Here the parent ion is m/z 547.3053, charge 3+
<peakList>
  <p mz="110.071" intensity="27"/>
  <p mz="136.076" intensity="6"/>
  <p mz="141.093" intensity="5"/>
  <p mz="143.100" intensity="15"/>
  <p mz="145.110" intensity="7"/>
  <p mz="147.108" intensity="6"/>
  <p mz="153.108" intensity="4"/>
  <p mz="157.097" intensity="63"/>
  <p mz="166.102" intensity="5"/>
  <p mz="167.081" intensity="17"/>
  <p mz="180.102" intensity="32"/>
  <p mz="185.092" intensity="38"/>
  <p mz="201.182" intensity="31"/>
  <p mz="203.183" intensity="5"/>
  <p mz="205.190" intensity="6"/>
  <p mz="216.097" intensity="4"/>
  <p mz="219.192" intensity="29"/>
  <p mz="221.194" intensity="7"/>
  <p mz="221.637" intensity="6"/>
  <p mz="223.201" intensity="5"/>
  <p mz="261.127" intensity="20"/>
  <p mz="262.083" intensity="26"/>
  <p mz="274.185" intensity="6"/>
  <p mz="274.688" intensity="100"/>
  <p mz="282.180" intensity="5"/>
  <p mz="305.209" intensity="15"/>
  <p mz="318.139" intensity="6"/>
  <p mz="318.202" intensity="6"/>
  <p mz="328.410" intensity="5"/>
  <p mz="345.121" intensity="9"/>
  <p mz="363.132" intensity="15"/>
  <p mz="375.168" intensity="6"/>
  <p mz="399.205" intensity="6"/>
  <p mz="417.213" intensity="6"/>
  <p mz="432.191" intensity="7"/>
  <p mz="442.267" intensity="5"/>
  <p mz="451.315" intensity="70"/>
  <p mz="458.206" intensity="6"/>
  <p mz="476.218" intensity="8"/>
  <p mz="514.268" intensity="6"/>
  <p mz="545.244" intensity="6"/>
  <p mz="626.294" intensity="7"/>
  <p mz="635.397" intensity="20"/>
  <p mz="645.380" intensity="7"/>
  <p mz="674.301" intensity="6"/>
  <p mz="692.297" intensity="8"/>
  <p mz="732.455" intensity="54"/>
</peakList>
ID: IM[Oxidation]NTFSVVPSPK[iTRAQ8plex]
Confidence: near certain, 99%
PTMs: oxidation on M2 and an iTRAQ 8-plex tag on K12
Elemental formula: C67[13C]7H122N17[15N]O21S
Calculated monoisotopic mass: 1638.8958 Da
Intensity explained: 44%
Bond coverage: 7 of 11
Observed mass: 1638.894 Da
Stretches of unproven order: I1-M2, F5-V8
Fragment annotation: 451.315 y1+; 274.688 y2++; 635.397 y3+; 318.202 y3++; 732.455 y4+; 261.127 b2+; 375.168 b3+; 476.218 b4+; 458.206 b4-H2O+; 692.297 b6-H2O+; 345.121 M[Oxidation]NT-H2O internal; 363.132 M[Oxidation]NT internal; 305.209 tag ion

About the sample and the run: Digestion was done with trypsin. Instrument = Q Exactive.